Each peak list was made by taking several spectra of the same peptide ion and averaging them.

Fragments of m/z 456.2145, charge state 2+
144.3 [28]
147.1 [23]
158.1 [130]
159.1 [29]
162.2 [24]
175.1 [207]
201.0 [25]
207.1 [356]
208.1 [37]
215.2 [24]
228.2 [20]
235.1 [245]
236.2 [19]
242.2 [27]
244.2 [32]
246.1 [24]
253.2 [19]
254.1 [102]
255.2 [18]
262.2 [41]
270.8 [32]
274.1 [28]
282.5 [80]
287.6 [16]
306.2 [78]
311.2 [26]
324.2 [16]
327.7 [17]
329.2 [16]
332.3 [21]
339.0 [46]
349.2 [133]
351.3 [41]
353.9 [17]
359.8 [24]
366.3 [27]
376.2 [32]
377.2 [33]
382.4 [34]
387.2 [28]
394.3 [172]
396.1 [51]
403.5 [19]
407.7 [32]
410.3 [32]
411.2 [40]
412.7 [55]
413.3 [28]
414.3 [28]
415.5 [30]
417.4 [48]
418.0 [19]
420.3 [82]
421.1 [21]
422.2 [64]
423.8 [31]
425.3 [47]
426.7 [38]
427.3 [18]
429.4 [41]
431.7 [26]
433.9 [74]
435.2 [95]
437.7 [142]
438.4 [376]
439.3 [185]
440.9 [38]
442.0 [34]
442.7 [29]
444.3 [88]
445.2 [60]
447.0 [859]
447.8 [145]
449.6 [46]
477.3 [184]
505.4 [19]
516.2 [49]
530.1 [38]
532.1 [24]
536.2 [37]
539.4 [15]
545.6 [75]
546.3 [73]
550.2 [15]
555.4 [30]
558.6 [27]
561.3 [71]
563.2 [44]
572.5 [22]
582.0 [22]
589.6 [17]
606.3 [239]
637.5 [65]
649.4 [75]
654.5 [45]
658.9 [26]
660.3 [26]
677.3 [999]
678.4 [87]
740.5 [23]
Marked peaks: 158.1 [y1-NH3+] | 175.1 [y1+] | 207.1 [a2+] | 235.1 [b2+] | 244.2 [y2-H2O+] | 262.2 [y2+] | 306.2 [b3+] | 349.2 [y3+] | 435.2 [b4+] | 447.0 [precursor-H2O++] | 477.3 [y4+] | 563.2 [b5+] | 606.3 [y5+] | 660.3 [y6-NH3+] | 677.3 [y6+] | 678.4 [y6+ iso1]
Possible peptides:
* SFAEQSSR: 0.99
Formula: C37H58N12O15; Matched intensity: 49%; Backbone bonds with an ion: 6 of 7; From protein: Cytochrome oxidase assembly protein shy1 (shy1, Q9Y810); Location: 148-155; Organism: Schizosaccharomyces pombe; Residues the ladder does not order: S1-F2

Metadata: The sample was obtained from Schizosaccharomyces pombe. The technique used to fragment the peptides was CID. MS2 resolution: low (0.5 m/z tolerance).